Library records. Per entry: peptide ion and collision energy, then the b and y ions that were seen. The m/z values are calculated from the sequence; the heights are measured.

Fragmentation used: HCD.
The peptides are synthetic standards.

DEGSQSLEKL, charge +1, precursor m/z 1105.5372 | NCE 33
m/z: 260.1969 h: 100.0 ann: y(2), m/z: 604.2209 h: 98.0 ann: b(6), m/z: 589.3555 h: 91.0 ann: y(5), m/z: 302.0983 h: 71.0 ann: b(3), m/z: 245.0768 h: 70.0 ann: b(2),
m/z: 389.1303 h: 64.0 ann: b(4), m/z: 389.2395 h: 52.0 ann: y(3), m/z: 502.3235 h: 43.0 ann: y(4), m/z: 517.1889 h: 42.0 ann: b(5), m/z: 717.3050 h: 42.0 ann: b(7),
m/z: 861.4677 h: 41.0 ann: y(8), m/z: 846.3476 h: 35.0 ann: b(8), m/z: 990.5102 h: 33.0 ann: y(9), m/z: 804.4462 h: 17.0 ann: y(7), m/z: 717.4141 h: 13.0 ann: y(6),
m/z: 974.4425 h: 12.0 ann: b(9)

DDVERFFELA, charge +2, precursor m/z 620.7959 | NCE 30
m/z: 1038.4528 h: 100.0 ann: b(8), m/z: 203.1390 h: 29.0 ann: y(2), m/z: 909.4101 h: 18.0 ann: b(7), m/z: 231.0612 h: 12.0 ann: b(2), m/z: 911.4622 h: 12.0 ann: y(7),
m/z: 762.3417 h: 10.0 ann: b(6), m/z: 519.7300 h: 7.0 ann: b(8) 2+, m/z: 615.2733 h: 7.0 ann: b(5), m/z: 330.1296 h: 5.0 ann: b(3), m/z: 1151.5367 h: 5.0 ann: b(9),
m/z: 782.4196 h: 3.0 ann: y(6), m/z: 455.2087 h: 2.0 ann: b(7) 2+

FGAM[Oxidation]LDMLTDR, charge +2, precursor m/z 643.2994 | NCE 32
m/z: 750.3451 h: 100.0 ann: y(6), m/z: 863.4291 h: 97.0 ann: y(7), m/z: 635.3181 h: 55.0 ann: y(5), m/z: 205.0972 h: 48.0 ann: b(2), m/z: 276.1343 h: 43.0 ann: b(3),
m/z: 175.1190 h: 26.0 ann: y(1), m/z: 391.1936 h: 25.0 ann: y(3), m/z: 504.2776 h: 25.0 ann: y(4), m/z: 1010.4645 h: 22.0 ann: y(8), m/z: 423.1697 h: 21.0 ann: b(4),
m/z: 1138.5231 h: 18.0 ann: y(10), m/z: 505.7359 h: 14.0 ann: y(8) 2+, m/z: 290.1459 h: 7.0 ann: y(2), m/z: 1081.5016 h: 6.0 ann: y(9), m/z: 651.2807 h: 5.0 ann: b(6),
m/z: 541.2545 h: 4.0 ann: y(9) 2+, m/z: 536.2537 h: 3.0 ann: b(5), m/z: 782.3212 h: 2.0 ann: b(7)

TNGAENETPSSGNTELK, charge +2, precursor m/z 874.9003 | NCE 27
m/z: 932.4683 h: 100.0 ann: y(9), m/z: 1033.5160 h: 40.0 ann: y(10), m/z: 817.3323 h: 17.0 ann: b(8), m/z: 1276.6016 h: 15.0 ann: y(12), m/z: 1162.5586 h: 11.0 ann: y(11),
m/z: 716.2845 h: 10.0 ann: b(7), m/z: 473.1991 h: 8.0 ann: b(5), m/z: 1405.6442 h: 8.0 ann: y(13), m/z: 273.1194 h: 7.0 ann: b(3), m/z: 344.1565 h: 7.0 ann: b(4),
m/z: 260.1969 h: 6.0 ann: y(2), m/z: 661.3515 h: 6.0 ann: y(6), m/z: 767.3550 h: 6.0 ann: y(15) 2+, m/z: 216.0979 h: 5.0 ann: b(2), m/z: 748.3835 h: 5.0 ann: y(7),
m/z: 147.1128 h: 4.0 ann: y(1), m/z: 587.2420 h: 4.0 ann: b(6), m/z: 835.4156 h: 4.0 ann: y(8), m/z: 389.2395 h: 3.0 ann: y(3), m/z: 490.2871 h: 3.0 ann: y(4),
m/z: 604.3301 h: 2.0 ann: y(5), m/z: 824.3765 h: 2.0 ann: y(16) 2+, m/z: 1533.7028 h: 2.0 ann: y(15), m/z: 703.3257 h: 1.0 ann: y(13) 2+, m/z: 1001.4171 h: 1.0 ann: b(10),
m/z: 1476.6813 h: 1.0 ann: y(14)

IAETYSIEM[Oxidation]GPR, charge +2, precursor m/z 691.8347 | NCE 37
m/z: 185.1284 h: 100.0 ann: b(2), m/z: 805.3873 h: 67.4 ann: y(7), m/z: 605.2712 h: 40.0 ann: y(5), m/z: 968.4506 h: 26.3 ann: y(8), m/z: 329.1932 h: 23.2 ann: y(3),
m/z: 718.3552 h: 23.2 ann: y(6), m/z: 314.1711 h: 18.9 ann: b(3), m/z: 476.2286 h: 18.9 ann: y(4), m/z: 1069.4983 h: 18.9 ann: y(9), m/z: 1198.5409 h: 10.5 ann: y(10),
m/z: 272.1717 h: 8.4 ann: y(2), m/z: 1269.5780 h: 6.3 ann: y(11), m/z: 175.1190 h: 5.3 ann: y(1), m/z: 415.2187 h: 4.2 ann: b(4)

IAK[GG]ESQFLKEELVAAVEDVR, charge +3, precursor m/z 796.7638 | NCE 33
m/z: 759.3995 h: 100.0 ann: y(7), m/z: 274.1874 h: 67.0 ann: y(2), m/z: 858.4680 h: 55.0 ann: y(8), m/z: 688.3624 h: 50.0 ann: y(6), m/z: 617.3253 h: 28.0 ann: y(5),
m/z: 971.5520 h: 24.0 ann: y(9), m/z: 427.2664 h: 23.0 ann: b(3), m/z: 1229.6372 h: 21.0 ann: y(11), m/z: 709.3698 h: 16.0 ann: b(11) 2+, m/z: 1100.5946 h: 16.0 ann: y(10),
m/z: 981.5126 h: 15.0 ann: y(17) 2+, m/z: 1102.5815 h: 14.0 ann: y(18) 2+, m/z: 518.2569 h: 11.0 ann: y(4), m/z: 918.4680 h: 10.0 ann: b(7), m/z: 1031.5520 h: 10.0 ann: b(8),
m/z: 1138.1001 h: 10.0 ann: y(19) 2+, m/z: 175.1190 h: 9.0 ann: y(1), m/z: 185.1284 h: 9.0 ann: b(2), m/z: 679.3698 h: 9.0 ann: y(12) 2+, m/z: 389.2143 h: 8.0 ann: y(3),
m/z: 916.9913 h: 8.0 ann: y(16) 2+, m/z: 1357.7322 h: 8.0 ann: y(12), m/z: 765.9117 h: 7.0 ann: b(12) 2+, m/z: 556.3090 h: 6.0 ann: b(4), m/z: 644.8484 h: 5.0 ann: b(10) 2+,
m/z: 771.3995 h: 4.0 ann: b(6), m/z: 809.4460 h: 4.0 ann: y(14) 2+, m/z: 815.4460 h: 4.0 ann: b(13) 2+, m/z: 643.3409 h: 3.0 ann: b(5), m/z: 735.9117 h: 3.0 ann: y(13) 2+,
m/z: 1417.7322 h: 3.0 ann: b(11), m/z: 1470.8163 h: 3.0 ann: y(13), m/z: 850.9645 h: 2.0 ann: b(14) 2+, m/z: 873.4753 h: 2.0 ann: y(15) 2+, m/z: 886.4831 h: 2.0 ann: b(15) 2+,
m/z: 1159.6470 h: 2.0 ann: b(9), m/z: 1530.8163 h: 2.0 ann: b(12), m/z: 195.1108 h: 1.0 ann: y(3) 2+, m/z: 1288.6896 h: 1.0 ann: b(10), m/z: 1617.8846 h: 1.0 ann: y(14)

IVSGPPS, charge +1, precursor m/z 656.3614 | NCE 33
m/z: 300.1554 h: 100.0 ann: y(3), m/z: 203.1026 h: 18.0 ann: y(2), m/z: 357.1768 h: 11.0 ann: y(4), m/z: 444.2089 h: 6.0 ann: y(5), m/z: 213.1598 h: 5.0 ann: b(2),
m/z: 454.2660 h: 2.0 ann: b(5), m/z: 543.2773 h: 1.0 ann: y(6)

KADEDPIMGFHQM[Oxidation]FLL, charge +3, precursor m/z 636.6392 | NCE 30
m/z: 758.8316 h: 100.0 ann: b(13) 2+, m/z: 832.3658 h: 96.0 ann: b(14) 2+, m/z: 132.1019 h: 42.0 ann: y(1), m/z: 559.2358 h: 36.0 ann: b(5), m/z: 769.3727 h: 32.0 ann: b(7),
m/z: 888.9078 h: 28.0 ann: b(15) 2+, m/z: 685.3139 h: 27.0 ann: b(12) 2+, m/z: 245.1860 h: 22.0 ann: y(2), m/z: 656.2886 h: 22.0 ann: b(6), m/z: 1008.4971 h: 9.0 ann: y(8),
m/z: 504.7522 h: 8.0 ann: y(8) 2+, m/z: 328.6479 h: 7.0 ann: b(6) 2+, m/z: 621.2846 h: 5.0 ann: b(11) 2+, m/z: 385.1900 h: 4.0 ann: b(7) 2+, m/z: 450.7102 h: 4.0 ann: b(8) 2+,
m/z: 315.1663 h: 3.0 ann: b(3), m/z: 900.4131 h: 3.0 ann: b(8), m/z: 1104.5031 h: 3.0 ann: b(10), m/z: 1241.5619 h: 3.0 ann: b(11), m/z: 200.1394 h: 2.0 ann: b(2),
m/z: 444.2089 h: 2.0 ann: b(4), m/z: 479.2209 h: 2.0 ann: b(9) 2+, m/z: 804.4073 h: 2.0 ann: y(6), m/z: 1139.5376 h: 2.0 ann: y(9)

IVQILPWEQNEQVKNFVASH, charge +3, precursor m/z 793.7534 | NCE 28
m/z: 906.9368 h: 100.0 ann: y(15) 2+, m/z: 341.2183 h: 38.0 ann: b(3), m/z: 963.4789 h: 29.0 ann: y(16) 2+, m/z: 156.0768 h: 26.0 ann: y(1), m/z: 1112.5917 h: 25.0 ann: b(19) 2+,
m/z: 454.3024 h: 22.0 ann: b(4), m/z: 243.1088 h: 13.0 ann: y(2), m/z: 213.1598 h: 9.0 ann: b(2), m/z: 765.3708 h: 9.0 ann: y(13) 2+, m/z: 1020.0209 h: 8.0 ann: y(17) 2+,
m/z: 314.1459 h: 7.0 ann: y(3), m/z: 858.4105 h: 6.0 ann: y(14) 2+, m/z: 567.3865 h: 5.0 ann: b(5), m/z: 802.4206 h: 4.0 ann: y(7), m/z: 1084.0502 h: 4.0 ann: y(18) 2+,
m/z: 674.3256 h: 3.0 ann: y(6), m/z: 560.2827 h: 2.0 ann: y(5), m/z: 700.8495 h: 2.0 ann: y(12) 2+, m/z: 1272.6332 h: 1.0 ann: y(11)